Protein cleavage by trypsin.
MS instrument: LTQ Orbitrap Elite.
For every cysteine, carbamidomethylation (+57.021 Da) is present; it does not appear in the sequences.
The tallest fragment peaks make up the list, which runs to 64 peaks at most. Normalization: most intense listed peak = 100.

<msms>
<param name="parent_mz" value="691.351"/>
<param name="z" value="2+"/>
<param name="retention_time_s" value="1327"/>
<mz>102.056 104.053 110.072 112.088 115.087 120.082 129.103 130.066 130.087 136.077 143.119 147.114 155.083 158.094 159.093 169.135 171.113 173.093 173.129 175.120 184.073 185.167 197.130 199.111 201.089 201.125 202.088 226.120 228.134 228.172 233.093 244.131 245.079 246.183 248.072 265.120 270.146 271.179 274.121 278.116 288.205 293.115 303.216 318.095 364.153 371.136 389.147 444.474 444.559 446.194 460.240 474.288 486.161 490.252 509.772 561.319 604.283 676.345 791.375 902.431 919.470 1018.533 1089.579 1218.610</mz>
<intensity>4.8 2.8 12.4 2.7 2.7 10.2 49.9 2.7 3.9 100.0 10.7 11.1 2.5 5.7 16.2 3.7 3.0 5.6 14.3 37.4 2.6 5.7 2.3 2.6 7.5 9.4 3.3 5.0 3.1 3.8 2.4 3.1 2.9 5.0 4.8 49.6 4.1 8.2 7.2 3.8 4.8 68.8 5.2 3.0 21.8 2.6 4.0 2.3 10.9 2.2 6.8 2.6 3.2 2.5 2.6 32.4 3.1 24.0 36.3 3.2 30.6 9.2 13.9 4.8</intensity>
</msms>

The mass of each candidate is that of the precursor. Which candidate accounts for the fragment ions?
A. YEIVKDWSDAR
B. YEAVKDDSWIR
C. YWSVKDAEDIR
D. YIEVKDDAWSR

Answer: B (YEAVKDDSWIR). Number of matched b and y ions: 5 for A, 15 for B, 4 for C and 3 for D.

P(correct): 0.99
Ion assignments:
mz,ion
175.120,y1
288.205,y2
474.288,y3
561.319,y4
676.345,y5
791.375,y6
919.470,y7
460.240,y7++
1018.533,y8
509.772,y8++
1089.579,y9
1218.610,y10
293.115,b2
364.153,b3
604.283,b10++
158.094,y1-NH3
271.179,y2-NH3
446.194,b8-NH3++
265.120,a2
143.119,internal AV-CO
171.113,internal AV
173.093,internal EA-CO
201.089,internal EA
228.172,internal VK
244.131,internal KD
274.121,internal SW
318.095,internal DDS
371.136,internal DSW-H2O
389.147,internal DSW
102.056,imm. E
112.088,imm. R-NH3
136.077,imm. Y
159.093,imm. W